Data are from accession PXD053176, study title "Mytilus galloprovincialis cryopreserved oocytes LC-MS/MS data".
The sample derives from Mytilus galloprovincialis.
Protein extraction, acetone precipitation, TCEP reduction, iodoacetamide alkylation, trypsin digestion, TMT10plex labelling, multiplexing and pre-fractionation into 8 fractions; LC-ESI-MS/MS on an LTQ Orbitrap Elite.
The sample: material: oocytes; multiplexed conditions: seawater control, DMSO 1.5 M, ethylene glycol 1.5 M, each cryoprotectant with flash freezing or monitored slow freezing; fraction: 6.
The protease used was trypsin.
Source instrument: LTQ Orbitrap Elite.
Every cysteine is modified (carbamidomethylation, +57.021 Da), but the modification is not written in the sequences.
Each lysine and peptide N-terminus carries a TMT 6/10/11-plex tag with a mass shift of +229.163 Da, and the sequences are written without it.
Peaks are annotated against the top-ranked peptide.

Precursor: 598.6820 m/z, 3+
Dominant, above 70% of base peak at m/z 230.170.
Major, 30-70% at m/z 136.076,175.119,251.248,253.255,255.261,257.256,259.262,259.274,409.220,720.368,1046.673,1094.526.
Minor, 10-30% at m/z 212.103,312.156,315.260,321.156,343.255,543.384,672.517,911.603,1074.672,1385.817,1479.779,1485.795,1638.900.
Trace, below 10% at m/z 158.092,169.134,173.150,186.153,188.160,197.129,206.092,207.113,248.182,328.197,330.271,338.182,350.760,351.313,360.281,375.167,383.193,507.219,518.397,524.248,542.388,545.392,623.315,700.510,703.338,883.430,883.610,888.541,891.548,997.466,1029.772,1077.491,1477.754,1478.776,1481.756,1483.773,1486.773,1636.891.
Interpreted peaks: 175.119 y_1, 338.182 y_2, 409.220 y_3, 524.248 y_4, 623.315 y_5, 720.368 y_6, 883.430 y_7, 997.466 y_8, 1094.526 y_9, 343.255 b_1, 700.510 b_2, 350.760 b_2(2+), 911.603 b_4, 1074.672 b_5, 1385.817 b_8, 158.092 y_1-NH3, 321.156 y_2-NH3, 507.219 y_4-NH3, 703.338 y_6-NH3, 1077.491 y_9-NH3, 315.260 a_1, 672.517 a_2, 883.610 a_4, 1046.673 a_5, 312.156 internal-PVD, 375.167 internal-PNY, 383.193 internal-PVDA, 136.076 Y immonium, 230.170 intact tag
Potential peptides:
#1 LKPNYPVDAYR, near certain
Elemental formula: C78[13C]8H134N18[15N]2O21 | Monoisotopic mass: 1793.0241 Da | Share of listed intensity explained: 52% | Bond coverage: 10 of 10 | Protein: ZP domain-containing protein (MGAL_10B063620, A0A8B6BRI8) | Residues: 398-408 | Termini: one end was not made by the enzyme | Order not shown by the fragments: none